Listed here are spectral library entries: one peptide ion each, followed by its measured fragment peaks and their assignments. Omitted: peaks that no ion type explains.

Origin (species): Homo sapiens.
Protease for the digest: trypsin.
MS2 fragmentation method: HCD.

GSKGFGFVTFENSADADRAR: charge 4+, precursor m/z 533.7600
120.080;43 F immonium
175.118;9 y1
221.127;22 int. TF-28
249.122;12 int. TF
294.662;15 y5^2
402.256;12 y3
431.208;11 y8^2
441.229;7 b9^2
477.240;7 b5
479.717;7 y9-17^2
488.231;44 y9^2
529.504;7 precursor-17^4
543.745;16 y10-18^2
552.752;61 y10^2
588.320;8 y5
626.286;67 y11^2
663.320;14 y18^3
667.808;10 y12-18^2
668.301;9 y12-17^2
676.809;100 y12^2
681.331;44 b7
726.343;7 y13^2
780.401;12 b8
863.432;5 b9-18
881.444;5 b9
Reliability: firm, 99%

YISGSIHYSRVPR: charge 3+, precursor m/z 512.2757
110.072;40 H immonium
112.087;5 R-17 immonium
136.076;100 Y immonium
158.092;6 y1-17
175.119;28 y1
197.129;4 int. VP
232.093;4 int. SGS
249.160;40 a2
255.144;5 y2-17
272.171;7 y2
449.239;6 y7-17^2
457.752;5 y7^2
586.322;4 y10^2
597.348;8 y5-17
621.331;6 b6
629.835;31 y11^2
686.375;6 y12^2
760.409;12 y6-17
897.468;7 y7-17
Reliability: firm, 99%